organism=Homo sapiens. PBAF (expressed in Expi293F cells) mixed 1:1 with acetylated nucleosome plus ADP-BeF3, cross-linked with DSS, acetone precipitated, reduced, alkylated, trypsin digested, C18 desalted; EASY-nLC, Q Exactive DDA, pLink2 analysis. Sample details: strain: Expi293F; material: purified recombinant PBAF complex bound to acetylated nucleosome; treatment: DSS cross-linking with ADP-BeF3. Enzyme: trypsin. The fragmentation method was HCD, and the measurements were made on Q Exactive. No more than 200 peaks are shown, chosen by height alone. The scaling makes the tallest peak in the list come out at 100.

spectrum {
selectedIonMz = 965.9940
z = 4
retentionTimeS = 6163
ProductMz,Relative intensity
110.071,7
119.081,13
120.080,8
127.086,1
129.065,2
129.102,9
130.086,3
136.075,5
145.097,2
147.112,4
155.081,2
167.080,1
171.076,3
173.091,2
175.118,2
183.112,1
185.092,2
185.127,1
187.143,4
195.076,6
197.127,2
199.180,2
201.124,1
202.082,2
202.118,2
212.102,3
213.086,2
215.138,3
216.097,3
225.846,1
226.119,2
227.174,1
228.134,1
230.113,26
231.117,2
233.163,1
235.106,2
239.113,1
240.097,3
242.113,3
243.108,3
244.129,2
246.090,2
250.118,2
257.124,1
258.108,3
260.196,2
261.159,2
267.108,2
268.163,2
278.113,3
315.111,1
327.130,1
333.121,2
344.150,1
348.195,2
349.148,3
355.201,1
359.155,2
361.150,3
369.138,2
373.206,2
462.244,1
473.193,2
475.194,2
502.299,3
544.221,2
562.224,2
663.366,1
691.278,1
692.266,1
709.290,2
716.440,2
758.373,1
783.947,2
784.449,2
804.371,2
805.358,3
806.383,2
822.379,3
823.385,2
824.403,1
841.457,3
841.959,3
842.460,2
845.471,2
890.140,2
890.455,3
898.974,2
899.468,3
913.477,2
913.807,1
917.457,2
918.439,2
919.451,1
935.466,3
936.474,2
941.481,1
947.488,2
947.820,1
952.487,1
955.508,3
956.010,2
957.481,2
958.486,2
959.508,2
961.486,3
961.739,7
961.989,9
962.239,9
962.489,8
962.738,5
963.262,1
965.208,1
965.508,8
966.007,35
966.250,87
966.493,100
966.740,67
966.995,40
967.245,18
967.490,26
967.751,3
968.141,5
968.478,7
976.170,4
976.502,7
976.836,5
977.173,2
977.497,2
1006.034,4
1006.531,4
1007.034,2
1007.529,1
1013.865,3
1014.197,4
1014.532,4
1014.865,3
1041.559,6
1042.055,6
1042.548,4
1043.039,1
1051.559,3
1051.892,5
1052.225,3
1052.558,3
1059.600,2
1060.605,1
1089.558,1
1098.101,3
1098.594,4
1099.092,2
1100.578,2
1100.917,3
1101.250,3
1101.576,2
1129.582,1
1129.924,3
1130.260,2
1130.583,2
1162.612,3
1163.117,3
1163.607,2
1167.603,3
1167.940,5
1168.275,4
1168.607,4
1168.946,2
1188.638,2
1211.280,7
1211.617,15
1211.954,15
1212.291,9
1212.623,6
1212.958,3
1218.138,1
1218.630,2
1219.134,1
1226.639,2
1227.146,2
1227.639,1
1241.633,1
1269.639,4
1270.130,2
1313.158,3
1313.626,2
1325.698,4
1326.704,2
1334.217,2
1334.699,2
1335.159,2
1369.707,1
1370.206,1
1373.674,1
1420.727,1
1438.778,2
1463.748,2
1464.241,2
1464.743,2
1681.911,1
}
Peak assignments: 147.112 [y1], 260.196 [y2], 502.299 [y4], 716.440 [y6], 845.471 [y7], 1059.600 [y9], 1188.638 [y10], 1325.698 [y11], 663.366 [y11++], 1438.778 [y12], 783.947 [y13++], 1681.911 [y14], 841.457 [y14++], 898.974 [y15++], 955.508 [y16++], 1006.034 [y17++], 1041.559 [y18++], 1098.101 [y19++], 1162.612 [y20++], 1226.639 [y21++], 1334.217 [y23++], 1369.707 [y24++], 913.477 [y24+++], 1463.748 [y26++], 976.170 [y26+++], 1013.865 [y27+++], 1051.559 [y28+++], 1100.578 [y29+++], 1129.582 [y30+++], 1167.603 [y31+++], 1211.280 [y32+++], 230.113 [b2], 361.150 [b3], 475.194 [b4], 562.224 [b5], 709.290 [b6], 822.379 [b7], 935.466 [b8], 129.102 [y1-H2O], 130.086 [y1-NH3], 890.455 [y15-NH3++], 1218.138 [y21-NH3++], 212.102 [b2-H2O], 213.086 [b2-NH3], 544.221 [b5-H2O], 691.278 [b6-H2O], 692.266 [b6-NH3], 804.371 [b7-H2O], 805.358 [b7-NH3], 917.457 [b8-H2O], 918.439 [b8-NH3], 202.118 [a2], 961.486 [precursor-H2O++++], 961.739 [precursor-NH3++++], 145.097 [internal TA-CO], 155.081 [internal TA-H2O], 173.091 [internal TA], 183.112 [internal LS-H2O], 185.127 [internal IA], 187.143 [internal TL-CO], 197.127 [internal TL-H2O], 199.180 [internal LL-CO], 201.124 [internal LS], 202.082 [internal NS], 215.138 [internal TL], 216.097 [internal SQ], 227.174 [internal LL], 228.134 [internal IN], 233.163 [internal FL-CO], 235.106 [internal SF], 239.113 [internal HE-CO], 240.097 [internal QE-H2O], 243.108 [internal NQ], 244.129 [internal N[Deamidated]K], 246.090 [internal MN], 257.124 [internal QQ], 258.108 [internal QE], 261.159 [internal FL], 267.108 [internal HE], 315.111 [internal MNS-H2O], 333.121 [internal MNS], 349.148 [internal NSF], 359.155 [internal DN[Deamidated]K], 373.206 [internal LSTA], 110.071 [imm(H)], 120.080 [imm(F)], 231.117 [b2 iso1], 784.449 [y13++ iso1], 823.385 [b7 iso1], 841.959 [y14++ iso1], 842.460 [y14++ iso2], 913.807 [y24+++ iso1], 936.474 [b8 iso1], 956.010 [y16++ iso1], 961.989 [precursor-NH3++++ iso1], 962.239 [precursor-NH3++++ iso2], 962.489 [precursor-NH3++++ iso3], 976.502 [y26+++ iso1], 976.836 [y26+++ iso2], 977.173 [y26+++ iso3], 1006.531 [y17++ iso1], 1007.034 [y17++ iso2], 1007.529 [y17++ iso3], 1014.197 [y27+++ iso1], 1014.532 [y27+++ iso2], 1014.865 [y27+++ iso3], 1042.055 [y18++ iso1], 1042.548 [y18++ iso2], 1051.892 [y28+++ iso1], 1052.225 [y28+++ iso2], 1052.558 [y28+++ iso3], 1060.605 [y9 iso1], 1098.594 [y19++ iso1], 1099.092 [y19++ iso2], 1100.917 [y29+++ iso1], 1101.250 [y29+++ iso2], 1101.576 [y29+++ iso3], 1129.924 [y30+++ iso1], 1130.260 [y30+++ iso2], 1163.117 [y20++ iso1], 1167.940 [y31+++ iso1], 1168.275 [y31+++ iso2], 1168.607 [y31+++ iso3], 1211.617 [y32+++ iso1], 1211.954 [y32+++ iso2], 1212.291 [y32+++ iso3], 1218.630 [y21-NH3++ iso1], 1219.134 [y21-NH3++ iso2], 1227.146 [y21++ iso1], 1227.639 [y21++ iso2], 1326.704 [y11 iso1], 1370.206 [y24++ iso1], 1464.241 [y26++ iso1], 1464.743 [y26++ iso2]
Peptide: TQMNSFLLSTASQQEIATLDN[Deamidated]KIHETIETINQLK
P(correct): 98%
Runners-up: none
Formula: C166H274N44O59S; Precursor error: -1.2 ppm; From protein: SWI/SNF-related matrix-associated actin-dependent regulator of chromatin subfamily D member 1 (SMARCD1, Q96GM5); Position in protein: 402-435; Order not shown by the fragments: T1-Q2, S9-T10, S12-Q13, T26-I27, T29-I30, N31-Q32